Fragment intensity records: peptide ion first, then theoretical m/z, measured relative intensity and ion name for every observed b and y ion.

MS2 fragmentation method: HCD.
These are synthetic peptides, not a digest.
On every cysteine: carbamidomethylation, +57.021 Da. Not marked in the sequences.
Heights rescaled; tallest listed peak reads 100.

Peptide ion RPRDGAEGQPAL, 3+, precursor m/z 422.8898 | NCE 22
132.102  6.8% "y1"
263.148  0.3% "b4 2+"
300.192  4.8% "y3"
391.699  0.7% "b7 2+"
420.210  1.6% "b8 2+"
484.239  100.0% "b9 2+"
525.289  0.3% "b4"
532.765  0.8% "b10 2+"
568.284  33.5% "b11 2+"

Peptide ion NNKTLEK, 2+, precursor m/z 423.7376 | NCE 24
147.113  100.0% "y1"
229.093  39.1% "b2"
276.155  31.9% "y2"
350.685  2.6% "b6 2+"
357.188  7.8% "b3"
366.716  90.2% "y6 2+"
389.239  19.4% "y3"
458.236  10.1% "b4"
490.287  80.2% "y4"
571.320  15.1% "b5"
618.382  94.5% "y5"
700.362  30.6% "b6"
732.425  42.7% "y6"

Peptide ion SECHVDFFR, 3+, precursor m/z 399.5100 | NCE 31
175.119  56.4% "y1"
217.082  13.1% "b2"
322.187  21.0% "y2"
410.709  52.2% "y6 2+"
469.256  79.3% "y3"
490.724  26.5% "y7 2+"
514.171  4.0% "b4"
555.245  3.0% "y8 2+"
584.283  100.0% "y4"
683.351  97.1% "y5"
820.410  22.6% "y6"

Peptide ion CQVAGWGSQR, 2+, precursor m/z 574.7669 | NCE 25
175.119  5.0% "y1"
289.096  79.1% "b2"
303.178  1.6% "y2"
388.165  50.1% "b3"
390.210  4.0% "y3"
447.231  29.5% "y4"
459.202  16.9% "b4"
516.224  3.4% "b5"
633.310  17.7% "y5"
690.332  62.9% "y6"
702.303  5.8% "b6"
761.369  100.0% "y7"
860.437  86.0% "y8"
988.496  1.8% "y9"

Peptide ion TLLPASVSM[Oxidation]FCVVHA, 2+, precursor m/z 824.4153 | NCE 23
215.139  17.3% "b2"
227.114  2.5% "y2"
326.182  1.1% "y3"
328.223  9.0% "b3"
425.251  1.2% "y4"
496.313  1.7% "b5"
576.762  0.2% "y10 2+"
583.345  1.2% "b6"
585.281  1.6% "y5"
612.281  0.2% "y11 2+"
660.807  100.0% "y12 2+"
682.413  1.8% "b7"
717.349  24.3% "y13 2+"
732.350  1.6% "y6"
769.445  0.3% "b8"
779.891  0.6% "b14 2+"
879.385  1.4% "y7"
916.481  0.4% "b9"
966.417  9.3% "y8"
1063.549  0.4% "b10"
1065.486  2.9% "y9"
1152.518  5.2% "y10"
1223.555  2.5% "y11"
1223.580  2.5% "b11"
1320.608  26.3% "y12"
1322.648  0.3% "b12"
1421.717  0.4% "b13"
1433.692  1.5% "y13"

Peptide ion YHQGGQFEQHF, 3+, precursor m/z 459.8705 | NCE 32
166.086  100.0% "y1"
272.119  5.4% "b5 2+"
280.627  8.7% "y4 2+"
301.130  43.8% "b2"
303.145  44.9% "y2"
429.188  16.7% "b3"
431.204  8.3% "y3"
543.231  31.0% "b5"
560.246  37.5% "y4"
671.290  18.6% "b6"
707.315  23.5% "y5"

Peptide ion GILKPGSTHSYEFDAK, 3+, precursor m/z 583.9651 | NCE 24
147.113  9.8% "y1"
171.113  10.9% "b2"
218.150  79.0% "y2"
284.197  9.8% "b3"
333.177  1.3% "y3"
412.292  2.6% "b4"
446.256  17.6% "b9 2+"
480.245  3.5% "y4"
489.772  12.3% "b10 2+"
498.725  9.7% "y8 2+"
549.249  1.7% "y9 2+"
571.304  2.5% "b11 2+"
609.288  3.6% "y5"
621.275  2.6% "y11 2+"
635.825  11.2% "b12 2+"
653.398  1.2% "b7"
669.802  100.0% "y12 2+"
709.359  3.7% "b13 2+"
733.849  23.5% "y13 2+"
754.446  9.1% "b8"
766.873  99.8% "b14 2+"
772.351  9.1% "y6"
790.391  25.9% "y14 2+"
802.391  10.1% "b15 2+"
859.383  22.5% "y7"
891.505  1.0% "b9"
978.537  0.7% "b10"
996.442  1.5% "y8"
1241.543  0.7% "y11"
1338.596  0.9% "y12"

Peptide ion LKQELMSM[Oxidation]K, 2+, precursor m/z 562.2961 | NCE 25
147.113  10.1% "y1"
242.186  43.8% "b2"
370.245  11.8% "b3"
381.180  5.0% "y3"
441.707  3.3% "y7 2+"
499.287  3.0% "b4"
505.754  50.6% "y8 2+"
512.221  7.8% "y4"
612.372  2.5% "b5"
625.305  10.0% "y5"
743.412  3.5% "b6"
754.347  25.9% "y6"
882.406  100.0% "y7"
977.479  3.8% "b8"

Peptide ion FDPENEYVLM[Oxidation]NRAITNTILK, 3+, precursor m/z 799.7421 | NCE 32
147.113  62.5% "y1"
260.197  100.0% "y2"
263.103  50.8% "b2"
373.281  8.9% "y3"
645.864  11.0% "y11 2+"
689.419  15.6% "y6"
702.406  31.3% "y12 2+"
751.940  15.5% "y13 2+"
833.471  41.5% "y14 2+"
897.993  30.9% "y15 2+"
955.014  60.7% "y16 2+"
1019.536  29.4% "y17 2+"
1068.062  18.9% "y18 2+"

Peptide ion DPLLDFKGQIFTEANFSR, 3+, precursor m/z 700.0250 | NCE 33
175.119  41.2% "y1"
213.087  50.6% "b2"
262.151  10.6% "y2"
326.171  70.5% "b3"
409.219  8.9% "y3"
439.255  15.9% "b4"
523.262  20.5% "y4"
554.282  15.0% "b5"
594.299  44.1% "y5"
701.350  16.5% "b6"
723.342  56.9% "y6"
772.896  19.6% "y13 2+"
824.390  97.0% "y7"
830.410  19.5% "y14 2+"
886.952  14.5% "y15 2+"
943.494  16.3% "y16 2+"
971.458  100.0% "y8"
1014.525  23.9% "b9"
1084.542  37.7% "y9"
1127.609  7.7% "b10"
1212.601  11.6% "y10"
1269.622  57.1% "y11"
1397.717  7.3% "y12"

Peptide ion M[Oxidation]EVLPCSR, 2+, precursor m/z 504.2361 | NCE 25
175.119  2.3% "y1"
260.121  5.8% "y4 2+"
277.085  37.8% "b2"
316.663  1.7% "y5 2+"
376.154  55.3% "b3"
489.238  10.5% "b4"
519.234  100.0% "y4"
632.318  59.8% "y5"
731.387  55.5% "y6"
860.429  9.6% "y7"

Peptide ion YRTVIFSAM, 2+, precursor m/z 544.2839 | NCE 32
150.058  100.0% "y1"
221.095  41.0% "y2"
308.127  8.1% "y3"
520.288  12.4% "b4"
633.372  47.2% "b5"
780.440  47.6% "b6"
867.472  39.2% "b7"
938.509  40.0% "b8"